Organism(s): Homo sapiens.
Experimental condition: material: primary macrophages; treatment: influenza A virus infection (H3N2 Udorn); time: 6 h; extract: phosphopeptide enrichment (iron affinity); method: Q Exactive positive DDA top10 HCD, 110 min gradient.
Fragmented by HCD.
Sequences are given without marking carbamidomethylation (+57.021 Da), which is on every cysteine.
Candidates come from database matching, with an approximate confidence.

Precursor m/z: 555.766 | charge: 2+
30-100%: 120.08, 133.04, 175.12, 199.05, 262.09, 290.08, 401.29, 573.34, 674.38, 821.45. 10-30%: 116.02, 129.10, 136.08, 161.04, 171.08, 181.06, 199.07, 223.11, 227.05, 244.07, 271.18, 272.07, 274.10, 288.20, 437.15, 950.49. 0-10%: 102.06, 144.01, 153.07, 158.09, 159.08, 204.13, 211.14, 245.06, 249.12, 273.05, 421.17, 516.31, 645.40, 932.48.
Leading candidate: CEFTGDILR (firm, 99%)
Modifications: only the fixed ones; Calculated monoisotopic mass: 1109.5175 Da; Explained intensity: 74%; Backbone bonds with an ion: 8 of 8; Observed mass: 1109.517 Da
Peaks accounted for: 102.06 immonium E; 120.08 immonium F; 133.04 a1; 158.09 y1-NH3; 159.08 internal-TG; 175.12 y1; 249.12 internal-FT; 262.09 a2; 271.18 y2-NH3; 272.07 b2-H2O; 274.10 internal-TGD; 288.20 y2; 290.08 b2; 401.29 y3; 421.17 internal-FTGD; 437.15 b3; 516.31 y4; 573.34 y5; 674.38 y6; 821.45 y7; 932.48 y8-H2O; 950.49 y8